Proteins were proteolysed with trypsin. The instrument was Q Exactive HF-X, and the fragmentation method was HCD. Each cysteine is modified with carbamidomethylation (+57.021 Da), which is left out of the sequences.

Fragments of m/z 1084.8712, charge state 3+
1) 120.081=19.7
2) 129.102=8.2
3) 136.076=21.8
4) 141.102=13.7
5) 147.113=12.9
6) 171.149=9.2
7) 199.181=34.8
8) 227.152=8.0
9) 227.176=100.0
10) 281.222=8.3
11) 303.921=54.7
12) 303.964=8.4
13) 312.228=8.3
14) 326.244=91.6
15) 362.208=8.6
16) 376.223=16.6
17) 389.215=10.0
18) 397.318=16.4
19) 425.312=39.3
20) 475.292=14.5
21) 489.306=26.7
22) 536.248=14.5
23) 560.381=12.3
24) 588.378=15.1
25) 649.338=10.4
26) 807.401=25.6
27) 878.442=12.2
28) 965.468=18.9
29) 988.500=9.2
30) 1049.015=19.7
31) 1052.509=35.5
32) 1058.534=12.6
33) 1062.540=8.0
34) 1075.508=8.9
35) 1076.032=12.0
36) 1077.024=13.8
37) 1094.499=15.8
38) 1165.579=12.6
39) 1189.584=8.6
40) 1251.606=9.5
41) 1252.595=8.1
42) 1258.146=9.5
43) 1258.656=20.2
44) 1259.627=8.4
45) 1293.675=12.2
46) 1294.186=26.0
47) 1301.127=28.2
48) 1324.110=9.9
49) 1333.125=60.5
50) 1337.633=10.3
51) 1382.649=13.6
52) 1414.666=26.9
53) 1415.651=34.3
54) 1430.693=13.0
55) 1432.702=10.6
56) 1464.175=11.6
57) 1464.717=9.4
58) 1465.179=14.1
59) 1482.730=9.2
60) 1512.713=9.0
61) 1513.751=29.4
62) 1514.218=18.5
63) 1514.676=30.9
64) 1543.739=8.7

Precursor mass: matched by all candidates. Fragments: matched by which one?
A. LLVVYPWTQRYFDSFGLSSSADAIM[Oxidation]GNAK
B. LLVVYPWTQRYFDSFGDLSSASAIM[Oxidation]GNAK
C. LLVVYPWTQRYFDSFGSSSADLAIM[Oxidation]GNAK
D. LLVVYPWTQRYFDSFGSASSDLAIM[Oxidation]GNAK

Choose B, LLVVYPWTQRYFDSFGDLSSASAIM[Oxidation]GNAK.

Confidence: near certain, 99%
Assigned peaks: 120.081 = Imm-F, 129.102 = y1-H2O, 136.076 = Imm-Y, 147.113 = y1, 199.181 = a2, 227.176 = b2, 312.228 = internal-LVV, 326.244 = b3, 362.208 = internal-VVY, 389.215 = y4, 397.318 = a4, 425.312 = b4, 475.292 = internal-LVVY, 536.248 = y5, 560.381 = a5, 588.378 = b5, 649.338 = y6, 807.401 = y8, 878.442 = y9, 965.468 = y10, 988.500 = y11-CH4SO, 1052.509 = y11, 1165.579 = y12, 1301.127 = y24-CH4SO^2, 1324.110 = y24-H2O^2, 1333.125 = y24^2, 1337.633 = y14, 1382.649 = y25-CH4SO^2, 1414.666 = y25^2, 1432.702 = b25^2, 1464.175 = y26^2, 1513.751 = y27^2